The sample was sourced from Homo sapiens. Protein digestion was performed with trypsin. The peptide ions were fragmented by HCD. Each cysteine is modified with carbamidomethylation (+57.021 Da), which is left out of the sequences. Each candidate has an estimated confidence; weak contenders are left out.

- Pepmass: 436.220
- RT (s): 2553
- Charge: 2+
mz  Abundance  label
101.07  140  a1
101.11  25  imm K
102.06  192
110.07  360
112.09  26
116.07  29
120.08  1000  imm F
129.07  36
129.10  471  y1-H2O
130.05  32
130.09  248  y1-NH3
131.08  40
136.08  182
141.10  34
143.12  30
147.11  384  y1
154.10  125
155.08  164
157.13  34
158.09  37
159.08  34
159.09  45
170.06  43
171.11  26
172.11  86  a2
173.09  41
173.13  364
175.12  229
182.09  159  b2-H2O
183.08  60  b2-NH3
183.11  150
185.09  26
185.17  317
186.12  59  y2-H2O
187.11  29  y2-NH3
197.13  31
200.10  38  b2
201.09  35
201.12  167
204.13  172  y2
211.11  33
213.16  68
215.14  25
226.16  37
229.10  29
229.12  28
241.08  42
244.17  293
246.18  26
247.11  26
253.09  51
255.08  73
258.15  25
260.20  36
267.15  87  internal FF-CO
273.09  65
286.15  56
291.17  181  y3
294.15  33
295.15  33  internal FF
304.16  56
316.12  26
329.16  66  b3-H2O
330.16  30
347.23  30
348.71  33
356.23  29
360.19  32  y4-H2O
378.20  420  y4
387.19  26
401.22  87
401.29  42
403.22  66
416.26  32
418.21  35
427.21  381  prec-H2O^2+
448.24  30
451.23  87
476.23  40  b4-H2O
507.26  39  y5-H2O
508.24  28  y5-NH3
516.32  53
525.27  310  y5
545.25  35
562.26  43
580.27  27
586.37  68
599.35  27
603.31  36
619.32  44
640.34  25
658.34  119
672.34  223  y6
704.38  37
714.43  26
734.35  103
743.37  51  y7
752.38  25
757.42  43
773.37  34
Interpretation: QAFFSSGK
Estimated probability: 0.99
Intensity explained: 48% | Bond coverage: 7 of 7 | Species: Homo sapiens | Stretches of unproven order: none